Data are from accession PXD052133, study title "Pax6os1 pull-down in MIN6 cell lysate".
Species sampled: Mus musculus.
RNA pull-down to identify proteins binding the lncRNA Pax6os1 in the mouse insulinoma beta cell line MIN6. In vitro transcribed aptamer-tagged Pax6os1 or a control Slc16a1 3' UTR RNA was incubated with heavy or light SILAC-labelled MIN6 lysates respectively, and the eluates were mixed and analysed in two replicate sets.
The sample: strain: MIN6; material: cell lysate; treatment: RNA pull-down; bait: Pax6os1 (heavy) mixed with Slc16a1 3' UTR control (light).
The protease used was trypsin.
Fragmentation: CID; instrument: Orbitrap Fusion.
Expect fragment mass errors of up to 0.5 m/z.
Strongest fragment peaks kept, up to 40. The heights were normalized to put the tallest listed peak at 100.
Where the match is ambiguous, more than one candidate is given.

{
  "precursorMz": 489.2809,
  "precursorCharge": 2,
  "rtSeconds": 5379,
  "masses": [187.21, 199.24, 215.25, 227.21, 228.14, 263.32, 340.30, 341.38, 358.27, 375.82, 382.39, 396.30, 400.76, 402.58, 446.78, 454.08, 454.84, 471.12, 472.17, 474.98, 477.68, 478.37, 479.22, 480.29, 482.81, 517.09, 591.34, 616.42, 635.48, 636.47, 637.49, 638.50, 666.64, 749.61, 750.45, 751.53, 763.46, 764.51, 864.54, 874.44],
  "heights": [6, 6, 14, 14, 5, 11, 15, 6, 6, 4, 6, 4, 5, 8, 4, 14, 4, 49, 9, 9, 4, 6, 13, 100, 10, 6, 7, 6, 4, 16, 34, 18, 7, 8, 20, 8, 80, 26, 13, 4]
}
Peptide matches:
  LTFLNSFK[+8.0142] (0.75)
  something else (0.25)
Identified fragments: 480.29: p-H2O++; 763.46: y6; 764.51: y6 M+1; 215.25: b2; 864.54: y7; 616.42: y5; 187.21: a2; 382.39: y6++